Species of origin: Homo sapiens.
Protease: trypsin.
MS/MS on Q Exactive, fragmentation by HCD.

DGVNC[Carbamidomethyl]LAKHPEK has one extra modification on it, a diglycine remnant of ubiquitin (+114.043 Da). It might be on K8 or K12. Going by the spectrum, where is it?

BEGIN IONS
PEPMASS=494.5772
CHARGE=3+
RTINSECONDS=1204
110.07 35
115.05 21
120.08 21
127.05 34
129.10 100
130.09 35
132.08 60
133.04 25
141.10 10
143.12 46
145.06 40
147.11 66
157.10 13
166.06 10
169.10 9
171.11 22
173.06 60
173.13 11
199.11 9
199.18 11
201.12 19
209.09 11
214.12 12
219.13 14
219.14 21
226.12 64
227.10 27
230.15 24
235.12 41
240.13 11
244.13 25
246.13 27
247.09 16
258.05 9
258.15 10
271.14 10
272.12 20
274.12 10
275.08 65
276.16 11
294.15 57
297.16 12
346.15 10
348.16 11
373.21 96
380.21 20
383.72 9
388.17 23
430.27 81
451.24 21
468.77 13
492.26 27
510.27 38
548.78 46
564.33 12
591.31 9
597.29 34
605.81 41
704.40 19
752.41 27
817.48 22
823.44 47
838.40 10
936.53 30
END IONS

Putting the modification on K8 matches y1 at 147.11, y3 at 373.21 and y4 at 510.27; putting it on K12 does not. Result: site K8, DGVNC[Carbamidomethyl]LAK[GG]HPEK.

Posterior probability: 99%
Matched peaks: 110.07 = Imm-H | 129.10 = y1-H2O | 130.09 = y1-NH3 | 133.04 = Imm-C(cam) | 145.06 = a2 | 147.11 = y1 | 173.06 = b2 | 244.13 = a3 | 258.15 = y2-H2O | 271.14 = internal GVN | 272.12 = b3 | 276.16 = y2 | 373.21 = y3 | 388.17 = internal NC[Carbamidomethyl]L | 451.24 = internal AK[GG]H | 468.77 = y7(2+) | 492.26 = y4-H2O | 510.27 = y4 | 548.78 = y8(2+) | 564.33 = internal LAK[GG]H | 597.29 = y9-NH3(2+) | 605.81 = y9(2+) | 752.41 = y5 | 823.44 = y6 | 936.53 = y7